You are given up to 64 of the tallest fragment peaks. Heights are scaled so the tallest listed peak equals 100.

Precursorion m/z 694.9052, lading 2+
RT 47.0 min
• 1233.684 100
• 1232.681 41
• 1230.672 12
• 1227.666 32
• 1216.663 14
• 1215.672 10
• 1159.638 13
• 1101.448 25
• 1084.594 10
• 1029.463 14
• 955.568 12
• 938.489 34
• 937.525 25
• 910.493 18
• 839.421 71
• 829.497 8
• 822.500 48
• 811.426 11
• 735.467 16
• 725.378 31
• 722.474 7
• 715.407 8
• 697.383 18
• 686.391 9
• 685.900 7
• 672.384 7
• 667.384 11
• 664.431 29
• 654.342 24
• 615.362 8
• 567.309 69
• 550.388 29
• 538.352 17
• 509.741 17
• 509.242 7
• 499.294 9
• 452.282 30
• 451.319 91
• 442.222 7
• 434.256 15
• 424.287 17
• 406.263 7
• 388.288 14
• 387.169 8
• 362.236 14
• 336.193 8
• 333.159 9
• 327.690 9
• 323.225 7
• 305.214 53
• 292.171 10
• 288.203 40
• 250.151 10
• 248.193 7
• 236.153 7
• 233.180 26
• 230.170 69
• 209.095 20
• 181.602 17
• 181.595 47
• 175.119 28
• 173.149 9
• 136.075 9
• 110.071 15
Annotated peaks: cleaved tag (305.21), a1 (424.29), y1 (451.32), b1 (452.28), y2 (550.39), b2 (567.31), b3 (654.34), y3 (664.43), prec-H2O²⁺ (685.90), prec-NH3²⁺ (686.39), a4 (697.38), b4 (725.38), y4 (735.47), a5 (811.43), y5 (822.50), b5 (839.42), a6 (910.49), y6 (937.53), b6 (938.49)
ID: [+304.2071]-FDSANVK[+304.2071]
Probability: 99%
Modifications: a TMTpro tag on the N-terminus and a TMTpro tag on K7 | Elemental formula: C50[13C]14H103N11[15N]4O18 | Calculated mass: 1387.7957 Da | Mass error: +0.1 ppm | Intensity explained: 44% | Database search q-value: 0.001 | Protein match: ATP synthase F(1) complex subunit delta, mitochondrial (Atp5f1d, Q9D3D9) | Taxon: Mus musculus

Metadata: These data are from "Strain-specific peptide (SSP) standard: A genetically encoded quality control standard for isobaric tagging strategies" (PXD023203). The sample derives from Mus musculus. Experimental condition: material: liver; mixed channels: liver from 8 mouse strains (129S1/SvImJ, A/J, C57BL/6J, CAST/EiJ, NOD/ShiLtJ, NZO/HlLtJ, PWK/PhJ, WSB/EiJ). Cleaved with trypsin. Setup: Orbitrap Eclipse, HCD.